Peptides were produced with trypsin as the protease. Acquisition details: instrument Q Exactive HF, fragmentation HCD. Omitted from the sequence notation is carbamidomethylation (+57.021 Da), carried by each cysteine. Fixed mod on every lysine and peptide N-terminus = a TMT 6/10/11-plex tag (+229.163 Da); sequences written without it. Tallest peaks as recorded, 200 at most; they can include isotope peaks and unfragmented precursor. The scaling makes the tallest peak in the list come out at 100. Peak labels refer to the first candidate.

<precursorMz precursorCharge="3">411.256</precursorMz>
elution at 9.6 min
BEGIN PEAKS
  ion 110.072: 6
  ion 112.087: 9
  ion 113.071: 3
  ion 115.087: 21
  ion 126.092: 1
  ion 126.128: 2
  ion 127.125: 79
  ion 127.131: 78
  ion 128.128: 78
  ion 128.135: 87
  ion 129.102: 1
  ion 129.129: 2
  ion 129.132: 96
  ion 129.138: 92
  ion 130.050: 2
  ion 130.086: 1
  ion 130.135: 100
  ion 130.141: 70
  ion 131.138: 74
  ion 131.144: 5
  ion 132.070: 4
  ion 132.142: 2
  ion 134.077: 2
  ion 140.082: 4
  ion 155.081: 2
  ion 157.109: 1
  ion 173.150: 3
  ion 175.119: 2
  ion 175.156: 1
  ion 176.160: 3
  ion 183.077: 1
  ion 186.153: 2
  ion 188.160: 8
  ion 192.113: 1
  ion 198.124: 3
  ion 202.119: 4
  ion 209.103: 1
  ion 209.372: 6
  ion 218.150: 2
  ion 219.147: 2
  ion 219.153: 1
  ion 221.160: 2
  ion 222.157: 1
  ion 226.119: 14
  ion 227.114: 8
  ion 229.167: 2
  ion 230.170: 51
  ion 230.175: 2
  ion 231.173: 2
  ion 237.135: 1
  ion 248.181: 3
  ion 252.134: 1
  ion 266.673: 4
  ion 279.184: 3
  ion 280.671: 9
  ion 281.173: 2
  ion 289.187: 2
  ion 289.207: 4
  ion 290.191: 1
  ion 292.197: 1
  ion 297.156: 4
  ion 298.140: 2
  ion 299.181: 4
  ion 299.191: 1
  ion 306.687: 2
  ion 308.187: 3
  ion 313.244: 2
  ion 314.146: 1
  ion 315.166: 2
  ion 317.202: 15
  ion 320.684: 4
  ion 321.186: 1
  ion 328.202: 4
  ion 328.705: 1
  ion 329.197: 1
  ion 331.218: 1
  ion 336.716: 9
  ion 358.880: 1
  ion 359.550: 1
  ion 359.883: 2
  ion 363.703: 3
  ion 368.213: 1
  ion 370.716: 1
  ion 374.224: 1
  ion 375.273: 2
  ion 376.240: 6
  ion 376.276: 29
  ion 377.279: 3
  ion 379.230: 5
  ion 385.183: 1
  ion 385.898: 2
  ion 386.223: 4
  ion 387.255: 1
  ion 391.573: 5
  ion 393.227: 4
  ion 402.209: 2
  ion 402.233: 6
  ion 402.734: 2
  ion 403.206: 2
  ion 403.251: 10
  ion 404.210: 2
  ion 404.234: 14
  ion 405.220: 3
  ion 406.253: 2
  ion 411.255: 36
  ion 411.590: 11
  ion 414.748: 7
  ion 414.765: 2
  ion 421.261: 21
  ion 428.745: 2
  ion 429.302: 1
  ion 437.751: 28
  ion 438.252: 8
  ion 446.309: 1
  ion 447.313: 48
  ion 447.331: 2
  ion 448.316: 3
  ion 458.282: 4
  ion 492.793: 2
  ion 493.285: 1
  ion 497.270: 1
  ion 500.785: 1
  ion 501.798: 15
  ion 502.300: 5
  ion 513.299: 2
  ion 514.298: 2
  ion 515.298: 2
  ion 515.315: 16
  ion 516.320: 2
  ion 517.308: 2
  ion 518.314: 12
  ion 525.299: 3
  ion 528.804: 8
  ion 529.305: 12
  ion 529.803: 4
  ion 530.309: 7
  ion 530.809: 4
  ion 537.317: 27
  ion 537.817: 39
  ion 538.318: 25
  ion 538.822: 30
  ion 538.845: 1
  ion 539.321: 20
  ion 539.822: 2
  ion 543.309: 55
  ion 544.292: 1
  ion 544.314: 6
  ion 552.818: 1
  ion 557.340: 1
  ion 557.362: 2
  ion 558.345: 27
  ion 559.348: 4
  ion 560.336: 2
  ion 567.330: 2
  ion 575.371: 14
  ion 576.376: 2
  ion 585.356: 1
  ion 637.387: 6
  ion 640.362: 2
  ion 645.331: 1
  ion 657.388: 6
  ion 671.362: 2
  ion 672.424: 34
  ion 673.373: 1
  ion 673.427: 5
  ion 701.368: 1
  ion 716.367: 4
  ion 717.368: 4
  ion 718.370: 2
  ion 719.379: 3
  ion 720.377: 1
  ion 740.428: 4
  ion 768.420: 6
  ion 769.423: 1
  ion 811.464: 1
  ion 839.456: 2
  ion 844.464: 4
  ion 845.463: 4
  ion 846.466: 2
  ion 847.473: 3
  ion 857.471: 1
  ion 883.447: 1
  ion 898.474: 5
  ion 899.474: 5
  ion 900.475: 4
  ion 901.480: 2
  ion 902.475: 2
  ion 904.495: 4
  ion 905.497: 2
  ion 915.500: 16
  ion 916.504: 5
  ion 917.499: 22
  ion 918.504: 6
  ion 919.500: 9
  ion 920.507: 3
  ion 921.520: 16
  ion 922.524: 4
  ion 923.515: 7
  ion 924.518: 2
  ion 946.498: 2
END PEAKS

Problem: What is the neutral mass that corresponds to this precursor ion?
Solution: Neutral mass: 1230.746 Da; formula: (m/z − 1.00728) × 3.

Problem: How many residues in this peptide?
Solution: 7 amino acid residues.

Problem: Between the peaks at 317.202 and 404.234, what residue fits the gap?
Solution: Observed 87.032, residue mass 87.032, matched to serine (S).

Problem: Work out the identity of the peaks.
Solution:
112.087,R-NH3 immonium
126.128,tag reporter
127.125,tag reporter
127.131,tag reporter
128.128,tag reporter
128.135,tag reporter
129.129,tag reporter
129.132,tag reporter
129.138,tag reporter
130.135,tag reporter
130.141,tag reporter
131.138,tag reporter
131.144,tag reporter
132.142,tag reporter iso1
230.170,cleaved tag
231.173,cleaved tag iso1
280.671,b3++
281.173,b3++ iso1
289.207,a1
297.156,internal PQA
317.202,b1
320.684,b4-NH3++
321.186,b4-NH3++ iso1
328.202,y4-NH3++
328.705,y4-NH3++ iso1
329.197,b4++
336.716,y4++
376.240,a2
376.276,y1
377.279,y1 iso1
386.223,b2-H2O
393.227,b5++
404.234,b2
406.253,y5-NH3++
411.255,p+++
411.590,p+++ iso1
414.765,y5++
428.745,b6++
429.302,y2-H2O
447.313,y2
448.316,y2 iso1
458.282,y6++
543.309,b3-NH3
544.314,b3-NH3 iso1
557.362,y3-H2O
558.345,y3-NH3
559.348,y3-NH3 iso1
560.336,b3
575.371,y3
576.376,y3 iso1
640.362,b4-NH3
657.388,b4
672.424,y4
673.427,y4 iso1
768.420,b5-NH3
769.423,b5-NH3 iso1
839.456,b6-NH3

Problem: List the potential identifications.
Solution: SSRPQAK - 99%

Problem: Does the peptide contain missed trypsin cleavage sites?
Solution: No missed sites.

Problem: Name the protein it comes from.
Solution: Coiled-coil domain-containing protein 9 (CCDC9, Q9Y3X0), residues 349 to 355.

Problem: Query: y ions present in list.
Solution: y1, y2, y3, y4, y5 and y6.

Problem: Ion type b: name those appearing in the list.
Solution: b1, b2, b3, b4, b5 and b6.